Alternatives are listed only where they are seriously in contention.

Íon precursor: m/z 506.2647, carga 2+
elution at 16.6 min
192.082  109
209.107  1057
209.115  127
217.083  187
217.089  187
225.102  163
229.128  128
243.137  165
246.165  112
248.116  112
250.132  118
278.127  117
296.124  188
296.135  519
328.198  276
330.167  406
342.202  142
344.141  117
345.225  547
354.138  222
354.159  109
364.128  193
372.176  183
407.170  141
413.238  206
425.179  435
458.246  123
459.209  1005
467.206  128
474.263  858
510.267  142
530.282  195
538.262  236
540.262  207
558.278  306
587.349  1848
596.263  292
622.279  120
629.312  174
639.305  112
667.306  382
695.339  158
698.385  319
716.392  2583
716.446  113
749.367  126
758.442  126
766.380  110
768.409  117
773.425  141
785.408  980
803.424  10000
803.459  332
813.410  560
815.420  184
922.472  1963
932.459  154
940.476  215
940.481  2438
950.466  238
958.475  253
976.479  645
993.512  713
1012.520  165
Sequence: AHSELEVAR [99%]
PTMs: none
Cleavages seen: 7 of 8
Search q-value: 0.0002
Explained peaks: 209.11 -> b2; 217.08 -> internal-SE; 229.13 -> y2-NH3; 278.13 -> b3-H2O; 296.14 -> b3; 328.20 -> y3-NH3; 330.17 -> internal-SEL; 342.20 -> internal-LEV; 345.23 -> y3; 354.14 -> internal-HSE; 372.18 -> internal-ELE; 407.17 -> b4-H2O; 413.24 -> internal-LEVA; 425.18 -> b4; 459.21 -> internal-SELE; 474.26 -> y4; 510.27 -> a5; 538.26 -> b5; 587.35 -> y5; 639.31 -> a6; 667.31 -> b6; 698.39 -> y6-H2O; 716.39 -> y6; 766.38 -> b7; 785.41 -> y7-H2O; 803.42 -> y7; 922.47 -> y8-H2O; 940.48 -> y8

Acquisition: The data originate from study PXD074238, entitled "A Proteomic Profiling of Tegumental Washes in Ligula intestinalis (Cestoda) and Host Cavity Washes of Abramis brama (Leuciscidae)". The sample: extract: PBS wash with protease inhibitors. Proteins were proteolysed with trypsin. The mass spectrometer was timsTOF Pro.